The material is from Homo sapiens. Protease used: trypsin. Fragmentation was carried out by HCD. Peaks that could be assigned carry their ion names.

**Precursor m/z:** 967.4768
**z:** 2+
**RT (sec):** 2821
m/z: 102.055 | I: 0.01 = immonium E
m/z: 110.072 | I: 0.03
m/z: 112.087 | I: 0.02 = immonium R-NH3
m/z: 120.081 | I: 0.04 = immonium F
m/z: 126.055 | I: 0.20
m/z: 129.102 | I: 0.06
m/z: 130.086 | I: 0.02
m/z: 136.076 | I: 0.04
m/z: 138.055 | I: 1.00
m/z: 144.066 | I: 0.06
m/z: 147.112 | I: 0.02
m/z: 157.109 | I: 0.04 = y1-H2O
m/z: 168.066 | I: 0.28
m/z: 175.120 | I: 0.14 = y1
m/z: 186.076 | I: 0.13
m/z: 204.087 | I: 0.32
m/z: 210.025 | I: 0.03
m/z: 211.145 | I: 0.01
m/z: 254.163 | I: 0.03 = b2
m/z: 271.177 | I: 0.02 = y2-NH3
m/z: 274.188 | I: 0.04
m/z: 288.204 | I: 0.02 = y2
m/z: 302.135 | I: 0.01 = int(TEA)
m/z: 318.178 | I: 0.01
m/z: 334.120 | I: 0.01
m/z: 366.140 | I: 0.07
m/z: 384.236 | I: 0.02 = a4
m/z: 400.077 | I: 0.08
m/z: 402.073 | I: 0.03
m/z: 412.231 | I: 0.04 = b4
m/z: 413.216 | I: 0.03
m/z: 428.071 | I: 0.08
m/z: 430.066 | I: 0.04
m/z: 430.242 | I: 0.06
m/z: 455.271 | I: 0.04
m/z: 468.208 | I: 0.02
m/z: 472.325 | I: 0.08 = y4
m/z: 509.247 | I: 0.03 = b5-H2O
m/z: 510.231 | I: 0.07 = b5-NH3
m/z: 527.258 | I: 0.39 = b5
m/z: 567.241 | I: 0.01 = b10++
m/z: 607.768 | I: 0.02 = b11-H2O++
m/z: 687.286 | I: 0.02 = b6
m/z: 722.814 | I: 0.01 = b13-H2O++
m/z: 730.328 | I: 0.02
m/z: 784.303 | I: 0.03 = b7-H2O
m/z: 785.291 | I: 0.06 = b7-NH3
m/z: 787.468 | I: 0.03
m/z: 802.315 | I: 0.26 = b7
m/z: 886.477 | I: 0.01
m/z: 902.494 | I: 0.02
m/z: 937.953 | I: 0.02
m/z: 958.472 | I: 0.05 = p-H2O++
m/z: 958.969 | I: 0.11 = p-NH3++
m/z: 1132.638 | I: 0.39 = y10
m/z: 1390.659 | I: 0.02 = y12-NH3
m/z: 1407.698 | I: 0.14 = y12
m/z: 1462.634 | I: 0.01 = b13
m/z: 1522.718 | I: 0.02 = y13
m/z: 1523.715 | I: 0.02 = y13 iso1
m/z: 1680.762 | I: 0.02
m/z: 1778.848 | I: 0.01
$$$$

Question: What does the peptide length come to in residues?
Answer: Its length is 17 residues.

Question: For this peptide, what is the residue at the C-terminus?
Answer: It is arginine (R).

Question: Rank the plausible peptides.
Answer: RPSAN(+0.98)C(+57.02)DPFSVTEALIR, probability 0.99

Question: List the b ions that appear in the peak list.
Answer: b2, b4, b5, b6, b7, b10 and b13.

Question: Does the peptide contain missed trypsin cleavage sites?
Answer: No, none.

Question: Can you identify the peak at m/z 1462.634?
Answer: m/z: 1462.634 | Ion: b13 | Description: the first 13 residues (RPSANCDPFSVTE), charge 1+